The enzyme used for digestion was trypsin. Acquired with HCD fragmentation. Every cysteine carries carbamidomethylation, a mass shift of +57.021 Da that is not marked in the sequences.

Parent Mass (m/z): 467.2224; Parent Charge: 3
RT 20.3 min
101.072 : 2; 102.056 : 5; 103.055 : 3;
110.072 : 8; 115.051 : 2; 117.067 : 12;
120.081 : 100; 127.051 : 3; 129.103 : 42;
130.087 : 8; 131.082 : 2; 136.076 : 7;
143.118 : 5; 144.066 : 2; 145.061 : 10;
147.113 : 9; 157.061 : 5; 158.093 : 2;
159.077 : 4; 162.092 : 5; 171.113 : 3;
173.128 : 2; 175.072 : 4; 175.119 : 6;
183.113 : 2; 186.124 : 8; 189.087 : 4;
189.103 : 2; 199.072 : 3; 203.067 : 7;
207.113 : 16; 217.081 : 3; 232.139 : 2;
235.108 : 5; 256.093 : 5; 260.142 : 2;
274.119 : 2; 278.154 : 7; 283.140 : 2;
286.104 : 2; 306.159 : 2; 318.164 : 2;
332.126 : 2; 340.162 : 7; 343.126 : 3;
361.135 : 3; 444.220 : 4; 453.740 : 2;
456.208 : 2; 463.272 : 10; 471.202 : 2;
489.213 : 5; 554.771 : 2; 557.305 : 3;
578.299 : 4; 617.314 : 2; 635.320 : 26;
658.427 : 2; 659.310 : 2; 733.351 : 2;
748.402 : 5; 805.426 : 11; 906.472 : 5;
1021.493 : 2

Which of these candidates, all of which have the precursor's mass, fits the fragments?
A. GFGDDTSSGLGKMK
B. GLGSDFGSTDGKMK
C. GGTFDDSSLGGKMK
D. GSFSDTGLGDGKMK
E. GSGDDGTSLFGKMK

D
The number of matched b and y ions is 4 for A, 6 for B, 5 for C, 14 for D and 5 for E.

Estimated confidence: firm, 99%
Fragment matches: 120.081: imm. F, 129.103: y_1-H2O, 635.320: y_6, 207.113: internal SF-CO, 117.067: a_2, 805.426: y_8, 463.272: y_4, 145.061: b_2, 147.113: y_1, 186.124: internal GK, 130.087: y_1-NH3, 203.067: internal SD, 278.154: y_2, 748.402: y_7, 235.108: internal SF, 143.118: internal GL-CO, 906.472: y_9, 578.299: y_5, 189.087: internal DT-CO, 175.072: internal SD-CO, 159.077: internal TG, 217.081: internal DT, 127.051: b_2-H2O, 199.072: internal DT-H2O, 361.135: internal SDTG, 171.113: internal GL, 274.119: b_3-H2O, 453.740: y_9++, 260.142: y_2-H2O, 617.314: y_6-H2O, 232.139: y_4++, 131.082: internal TG-CO, 318.164: y_6++, 1021.493: y_10, 554.771: y_11++